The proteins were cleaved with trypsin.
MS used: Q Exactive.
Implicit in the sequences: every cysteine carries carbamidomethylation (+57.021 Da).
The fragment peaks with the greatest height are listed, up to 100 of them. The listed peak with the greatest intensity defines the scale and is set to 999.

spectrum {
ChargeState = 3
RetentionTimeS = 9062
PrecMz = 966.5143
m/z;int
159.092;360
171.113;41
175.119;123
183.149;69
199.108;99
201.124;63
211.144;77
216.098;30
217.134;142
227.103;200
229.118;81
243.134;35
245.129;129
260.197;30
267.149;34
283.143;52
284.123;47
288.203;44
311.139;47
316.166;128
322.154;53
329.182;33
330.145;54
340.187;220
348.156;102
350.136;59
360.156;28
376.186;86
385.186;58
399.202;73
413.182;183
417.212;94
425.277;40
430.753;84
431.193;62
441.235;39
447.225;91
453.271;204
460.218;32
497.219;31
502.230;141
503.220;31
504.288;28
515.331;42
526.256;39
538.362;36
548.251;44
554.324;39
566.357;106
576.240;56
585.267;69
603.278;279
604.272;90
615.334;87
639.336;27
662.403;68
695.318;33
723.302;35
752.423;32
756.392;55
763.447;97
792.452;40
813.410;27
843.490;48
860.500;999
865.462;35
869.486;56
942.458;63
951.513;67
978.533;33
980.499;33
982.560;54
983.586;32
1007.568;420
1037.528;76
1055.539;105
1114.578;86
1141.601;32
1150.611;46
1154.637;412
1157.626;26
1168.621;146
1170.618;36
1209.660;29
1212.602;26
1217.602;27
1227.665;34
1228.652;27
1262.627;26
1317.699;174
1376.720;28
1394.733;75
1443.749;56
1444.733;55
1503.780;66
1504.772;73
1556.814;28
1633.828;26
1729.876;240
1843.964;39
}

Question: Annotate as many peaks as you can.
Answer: 159.092 (Imm-W), 171.113 (int(TP-CO)), 175.119 (y1), 183.149 (int(PL-CO)), 199.108 (int(TP)), 211.144 (int(PL)), 217.134 (int(PF-CO)), 227.103 (int(PE)), 243.134 (int(LE)), 245.129 (int(PF)), 283.143 (int(YF-CO)), 284.123 (b3), 288.203 (y2), 311.139 (int(YF)), 316.166 (int(PFA)), 340.187 (int(PLE)), 360.156 (int(DPF)), 413.182 (b4-H2O), 417.212 (int(PFAT)), 430.753 (y7²⁺), 431.193 (b4), 441.235 (int(TPLE)), 453.271 (int(PLEI)), 460.218 (int(PTFN)), 497.219 (int(WYF)), 502.230 (b5), 504.288 (y8²⁺), 515.331 (y4), 566.357 (int(PLEIL)), 585.267 (b6-H2O), 603.278 (b6), 662.403 (y5), 763.447 (y6), 813.410 (b8), 860.500 (y7), 942.458 (b9), 978.533 (y15²⁺), 1007.568 (y8), 1037.528 (b10-H2O), 1055.539 (b10), 1150.611 (b11-H2O), 1154.637 (y9), 1168.621 (b11), 1317.699 (y10), 1376.720 (b13-H2O), 1394.733 (b13), 1503.780 (y11), 1504.772 (y11 M+1), 1729.876 (y13)

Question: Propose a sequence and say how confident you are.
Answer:
* ADPFATPLEILPEWYFFPTFNLLR	0.99

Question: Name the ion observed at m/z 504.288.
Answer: What appears at m/z 504.288 is y8²⁺, namely the last 8 residues (FPTFNLLR), charge 2+.